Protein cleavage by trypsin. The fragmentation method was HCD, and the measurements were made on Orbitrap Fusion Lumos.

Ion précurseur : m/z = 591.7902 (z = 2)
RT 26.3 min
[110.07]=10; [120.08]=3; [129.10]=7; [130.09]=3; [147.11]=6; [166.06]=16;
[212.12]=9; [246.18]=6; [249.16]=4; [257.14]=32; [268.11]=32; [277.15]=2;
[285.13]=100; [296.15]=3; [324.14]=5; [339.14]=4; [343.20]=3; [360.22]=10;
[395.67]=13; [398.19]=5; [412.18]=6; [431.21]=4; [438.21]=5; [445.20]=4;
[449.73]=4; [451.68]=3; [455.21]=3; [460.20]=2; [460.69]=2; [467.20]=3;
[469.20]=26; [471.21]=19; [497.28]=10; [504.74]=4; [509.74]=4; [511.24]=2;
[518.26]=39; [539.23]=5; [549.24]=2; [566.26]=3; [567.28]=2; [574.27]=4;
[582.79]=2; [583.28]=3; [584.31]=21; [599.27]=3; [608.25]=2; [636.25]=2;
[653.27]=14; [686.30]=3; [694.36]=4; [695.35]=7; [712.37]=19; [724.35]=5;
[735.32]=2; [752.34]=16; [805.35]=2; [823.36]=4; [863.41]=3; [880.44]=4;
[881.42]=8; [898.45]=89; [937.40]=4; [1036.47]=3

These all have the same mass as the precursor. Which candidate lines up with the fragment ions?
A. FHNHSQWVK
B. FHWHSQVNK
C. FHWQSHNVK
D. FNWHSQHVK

Choice C (FHWQSHNVK). For the b and y ions, the match counts are 9 for A, 11 for B, 18 for C and 6 for D.

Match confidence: very strong
Identified fragments: imm(H) 110.07, imm(F) 120.08, y1-H2O 129.10, y1-NH3 130.09, y1 147.11, y2 246.18, a2 257.14, b2 285.13, internal HW-CO 296.15, internal HW 324.14, internal SHN 339.14, y3-NH3 343.20, y3 360.22, b6^2 412.18, internal SHNV 438.21, y7^2 449.73, b7-H2O^2 460.20, b7-NH3^2 460.69, internal QSHN 467.20, b7^2 469.20, b3 471.21, y4 497.28, y8-NH3^2 509.74, y8^2 518.26, internal HWQS 539.23, y5-NH3 567.28, prec-H2O^2 582.79, prec-NH3^2 583.28, y5 584.31, b4 599.27, b5 686.30, y6-H2O 694.36, y6-NH3 695.35, y6 712.37, b6-H2O 805.35, b6 823.36, y7-H2O 880.44, y7-NH3 881.42, y7 898.45, b7 937.40, b8 1036.47